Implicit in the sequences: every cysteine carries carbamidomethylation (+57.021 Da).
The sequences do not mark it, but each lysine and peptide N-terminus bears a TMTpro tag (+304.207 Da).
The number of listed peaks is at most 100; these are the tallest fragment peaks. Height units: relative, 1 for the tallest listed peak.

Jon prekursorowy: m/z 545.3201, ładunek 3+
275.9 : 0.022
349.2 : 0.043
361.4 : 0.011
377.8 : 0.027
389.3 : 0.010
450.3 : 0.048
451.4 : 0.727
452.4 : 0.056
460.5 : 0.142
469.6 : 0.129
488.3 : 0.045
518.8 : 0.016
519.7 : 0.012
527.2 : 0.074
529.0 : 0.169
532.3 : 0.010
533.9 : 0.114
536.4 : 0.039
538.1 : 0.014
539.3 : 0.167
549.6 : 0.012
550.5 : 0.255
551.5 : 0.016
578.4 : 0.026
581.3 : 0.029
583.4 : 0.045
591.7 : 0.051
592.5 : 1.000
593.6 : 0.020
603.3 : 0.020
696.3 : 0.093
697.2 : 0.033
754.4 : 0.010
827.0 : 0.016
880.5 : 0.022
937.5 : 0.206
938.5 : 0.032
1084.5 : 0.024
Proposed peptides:
1. YIDPSGFVK, probability 0.99
Mods: only the fixed ones; Elemental formula: C65[13C]14H122N12[15N]4O20; Monoisotopic mass: 1632.9372 Da; Matched intensity: 85%; Bond coverage: 6 of 8; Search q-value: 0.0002
Fragment ions: 592.5 (b8²⁺), 451.4 (y1), 550.5 (y2), 937.5 (b6), 539.3 (precursor-H2O³⁺), 460.5 (b6-H2O²⁺), 469.6 (y6²⁺ or b6²⁺), 533.9 (b7-H2O²⁺), 696.3 (b3), 527.2 (y7²⁺), 452.4 (y1+i), 583.4 (b8-H2O²⁺), 349.2 (y3²⁺), 697.2 (b3+i), 581.3 (b2), 377.8 (y4²⁺), 1084.5 (b7), 275.9 (y2²⁺), 880.5 (b5), 551.5 (y2+i), 754.4 (y4)

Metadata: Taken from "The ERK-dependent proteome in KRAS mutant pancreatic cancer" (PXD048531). Organism of origin: Homo sapiens. Conditions of this sample: material: cultured cells; health: pancreatic ductal adenocarcinoma (KRAS mutant); extract: total peptides (global proteome); multiplexed conditions: SCH772984 1 uM vs vehicle (DMSO), 1 h and 24 h; fraction: 16. The digesting enzyme was trypsin. MS2 spectra: CID, acquired on Orbitrap Fusion Lumos. Low-resolution MS/MS; allow 0.5 m/z on fragment masses.